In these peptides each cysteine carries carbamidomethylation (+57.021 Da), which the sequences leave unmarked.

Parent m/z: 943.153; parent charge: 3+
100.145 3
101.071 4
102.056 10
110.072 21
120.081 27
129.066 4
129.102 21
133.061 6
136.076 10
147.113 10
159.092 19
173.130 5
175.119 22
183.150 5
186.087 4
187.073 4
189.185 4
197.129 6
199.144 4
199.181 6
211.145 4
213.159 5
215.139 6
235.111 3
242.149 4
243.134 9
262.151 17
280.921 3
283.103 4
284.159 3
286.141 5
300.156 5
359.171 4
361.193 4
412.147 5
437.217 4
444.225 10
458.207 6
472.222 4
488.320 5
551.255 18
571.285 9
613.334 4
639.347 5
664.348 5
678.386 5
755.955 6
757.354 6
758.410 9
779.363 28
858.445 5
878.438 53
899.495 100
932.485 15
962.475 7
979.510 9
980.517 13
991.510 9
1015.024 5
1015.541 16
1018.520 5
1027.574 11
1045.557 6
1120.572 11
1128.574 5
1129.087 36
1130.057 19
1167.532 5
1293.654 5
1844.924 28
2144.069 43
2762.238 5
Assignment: LGDWVLDAIESSADTNLKPAQDIISR
Reliability: almost certain
Could also be: none
Modified residues: none | Calculated mass: 2826.4400 Da | Backbone bonds with an ion: 14 of 25 | Source protein: HD domain-containing protein (Tb07.26A24.320, Q57X97)
What each peak is:
101.071	immonium Q
102.056	immonium E
159.092	immonium W
175.119	y1
187.073	int. DA
213.159	int. VL
215.139	int. IE-CO
243.134	int. IE
262.151	y2
286.141	b3
300.156	int. LDA
444.225	a4
458.207	int. GDWV
472.222	b4
488.320	y4
571.285	b5
678.386	y12^2
858.445	y16^2
899.495	y8
979.510	y18^2
1015.024	y19^2
1027.574	y9
1120.572	y21-NH3^2
1129.087	y21^2
1844.924	y17
2144.069	y20

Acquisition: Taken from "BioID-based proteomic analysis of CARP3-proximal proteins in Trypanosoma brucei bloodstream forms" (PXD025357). Source species: Trypanosoma brucei. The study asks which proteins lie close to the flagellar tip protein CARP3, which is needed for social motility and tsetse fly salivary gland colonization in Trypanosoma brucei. Conditions of this sample: material: cells; time: bloodstream form. The peptides result from digestion with trypsin. The mass spectrometer was Q Exactive. Fragment m/z values are singly charged equivalents where a charge could be assigned, and as recorded otherwise.